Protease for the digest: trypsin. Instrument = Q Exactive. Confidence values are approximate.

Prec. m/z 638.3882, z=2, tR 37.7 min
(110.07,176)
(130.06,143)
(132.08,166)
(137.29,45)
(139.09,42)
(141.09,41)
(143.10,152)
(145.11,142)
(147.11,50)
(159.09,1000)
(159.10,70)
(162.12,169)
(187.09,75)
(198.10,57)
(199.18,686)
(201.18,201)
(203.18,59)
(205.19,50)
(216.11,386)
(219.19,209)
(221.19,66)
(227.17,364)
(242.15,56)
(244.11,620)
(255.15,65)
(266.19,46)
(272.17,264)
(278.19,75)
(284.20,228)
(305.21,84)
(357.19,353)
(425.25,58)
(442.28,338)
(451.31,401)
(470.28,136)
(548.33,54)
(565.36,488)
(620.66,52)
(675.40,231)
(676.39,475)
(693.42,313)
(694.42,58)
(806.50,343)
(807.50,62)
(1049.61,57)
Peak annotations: 451.31 y1, 565.36 y2, 693.42 y3, 806.50 y4, 1049.61 y6, 227.17 b2, 284.20 b3, 470.28 b4, 548.33 y2-NH3, 676.39 y3-NH3, 266.19 b3-H2O, 199.18 a2, 442.28 a4, 216.11 GW-CO internal, 242.15 IQ internal, 244.11 GW internal, 357.19 LGW internal, 159.09 immonium W
Top candidate: LLGWIQNK[iTRAQ8plex] (0.99)
Calculated mass: 1274.7654 Da | Mass error: -2.8 ppm | Bond coverage: 6 of 7